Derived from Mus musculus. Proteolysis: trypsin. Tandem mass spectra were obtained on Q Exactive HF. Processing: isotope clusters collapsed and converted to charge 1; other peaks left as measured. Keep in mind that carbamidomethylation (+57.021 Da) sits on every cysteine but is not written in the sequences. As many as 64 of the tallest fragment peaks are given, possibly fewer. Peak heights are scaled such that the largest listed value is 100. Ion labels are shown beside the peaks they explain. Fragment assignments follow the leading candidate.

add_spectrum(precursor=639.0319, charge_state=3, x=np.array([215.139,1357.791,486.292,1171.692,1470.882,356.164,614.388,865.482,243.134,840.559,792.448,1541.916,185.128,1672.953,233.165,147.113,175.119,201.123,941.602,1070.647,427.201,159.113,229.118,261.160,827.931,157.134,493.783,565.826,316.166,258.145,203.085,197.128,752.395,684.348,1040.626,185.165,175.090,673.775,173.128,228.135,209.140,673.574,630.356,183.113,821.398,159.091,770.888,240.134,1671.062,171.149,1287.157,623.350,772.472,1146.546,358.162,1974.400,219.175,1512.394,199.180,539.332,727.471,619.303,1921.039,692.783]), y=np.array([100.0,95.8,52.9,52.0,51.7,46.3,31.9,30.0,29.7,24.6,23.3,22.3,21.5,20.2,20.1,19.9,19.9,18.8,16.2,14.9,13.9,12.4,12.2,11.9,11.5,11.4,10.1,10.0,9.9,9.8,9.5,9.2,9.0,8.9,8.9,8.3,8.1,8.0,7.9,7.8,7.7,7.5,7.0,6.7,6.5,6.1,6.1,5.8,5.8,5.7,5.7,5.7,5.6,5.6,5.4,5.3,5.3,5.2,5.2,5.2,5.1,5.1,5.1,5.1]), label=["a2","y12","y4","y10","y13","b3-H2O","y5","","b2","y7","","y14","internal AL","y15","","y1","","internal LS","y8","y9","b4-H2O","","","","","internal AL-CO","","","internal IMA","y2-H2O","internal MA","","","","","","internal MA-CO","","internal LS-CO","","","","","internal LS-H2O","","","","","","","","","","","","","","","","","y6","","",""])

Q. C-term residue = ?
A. The residue is lysine (K).

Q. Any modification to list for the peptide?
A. None to report.

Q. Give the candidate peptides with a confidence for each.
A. EIMALSVTETLIKPLEK, 0.99

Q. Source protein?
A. Rho GTPase-activating protein 10 (Arhgap10, Q6Y5D8), residues 102 to 118.